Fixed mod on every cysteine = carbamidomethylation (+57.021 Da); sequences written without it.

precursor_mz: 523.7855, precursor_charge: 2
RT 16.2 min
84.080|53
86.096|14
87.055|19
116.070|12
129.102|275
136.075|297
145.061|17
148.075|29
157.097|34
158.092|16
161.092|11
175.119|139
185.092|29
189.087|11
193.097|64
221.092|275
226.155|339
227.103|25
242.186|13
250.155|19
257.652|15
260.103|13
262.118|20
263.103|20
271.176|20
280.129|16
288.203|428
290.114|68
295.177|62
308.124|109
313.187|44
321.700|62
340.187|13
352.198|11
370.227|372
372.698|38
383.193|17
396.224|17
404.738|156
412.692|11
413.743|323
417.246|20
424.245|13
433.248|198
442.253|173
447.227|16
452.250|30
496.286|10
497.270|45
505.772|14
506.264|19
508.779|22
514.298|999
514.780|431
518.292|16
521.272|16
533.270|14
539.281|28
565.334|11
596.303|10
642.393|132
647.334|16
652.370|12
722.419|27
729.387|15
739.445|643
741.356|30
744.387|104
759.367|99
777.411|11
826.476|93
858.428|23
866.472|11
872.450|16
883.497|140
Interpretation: YGSPKPEIR [99%]
Theoretical neutral mass: 1045.5556 Da; Mass error: +0.8 ppm; Matched intensity: 87%; Bonds covered: 8 of 8; Protein match: mitochondrial processing peptidase (KIW84_034697, A0A9D4Y4M4); Observed mass: 1045.556 Da
Peak labels: 175.119 y_1 +R, 288.203 y_2 +I, 417.246 y_3 +E, 514.298 y_4 +P, 257.652 y_4++, 642.393 y_5 +K, 321.700 y_5++, 739.445 y_6 +P, 370.227 y_6++, 826.476 y_7 +S, 413.743 y_7++, 883.497 y_8 +G, 442.253 y_8++, 221.092 b_2 +YG, 308.124 b_3 +S, 533.270 b_5 +PK, 759.367 b_7 +PE, 872.450 b_8 +I, 158.092 y_1-NH3, 271.176 y_2-NH3, 496.286 y_4-H2O, 497.270 y_4-NH3, 313.187 y_5-NH3++, 722.419 y_6-NH3, 404.738 y_7-H2O++, 866.472 y_8-NH3, 433.248 y_8-H2O++, 290.114 b_3-H2O, 741.356 b_7-H2O, 193.097 a_2, 280.129 a_3, 514.780 precursor-H2O++, 145.061 internal GS, 157.097 internal SP-CO, 185.092 internal SP, 226.155 internal PK, 227.103 internal PE, 340.187 internal PEI, 452.250 internal PKPE, 565.334 internal PKPEI, 84.080 immonium K-NH3, 86.096 immonium L/I, 136.075 immonium Y

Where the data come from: Sample origin: Lathyrus oleraceus. Conditions of this sample: material: chloroplast membrane fraction; extract: sucrose gradient membrane fraction, in-gel tryptic digest. The peptides come from proteins digested with trypsin. Analysis was carried out on Orbitrap Eclipse.